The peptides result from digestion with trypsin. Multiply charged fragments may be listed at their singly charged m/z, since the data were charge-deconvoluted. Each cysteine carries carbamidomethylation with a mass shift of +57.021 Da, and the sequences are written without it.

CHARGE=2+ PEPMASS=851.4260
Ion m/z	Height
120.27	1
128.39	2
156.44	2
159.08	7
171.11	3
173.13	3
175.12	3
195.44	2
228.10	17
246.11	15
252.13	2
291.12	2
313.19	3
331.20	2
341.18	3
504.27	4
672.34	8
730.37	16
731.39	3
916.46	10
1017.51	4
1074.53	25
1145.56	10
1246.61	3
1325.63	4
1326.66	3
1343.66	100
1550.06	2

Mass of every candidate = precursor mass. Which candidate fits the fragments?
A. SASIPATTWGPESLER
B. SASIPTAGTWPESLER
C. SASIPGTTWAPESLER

B. Counting the matched b and y ions gives 9 for A, 12 for B and 8 for C.

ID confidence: 99%
Peak assignments: b2+ 159.08; y1+ 175.12; b3-H2O+ 228.10; b3+ 246.11; b4-H2O+ 341.18; y4+ 504.27; y12++ 672.34; y6+ 730.37; y7+ 916.46; y8+ 1017.51; y9+ 1074.53; y10+ 1145.56; y11+ 1246.61; y12-H2O+ 1325.63; y12-NH3+ 1326.66; y12+ 1343.66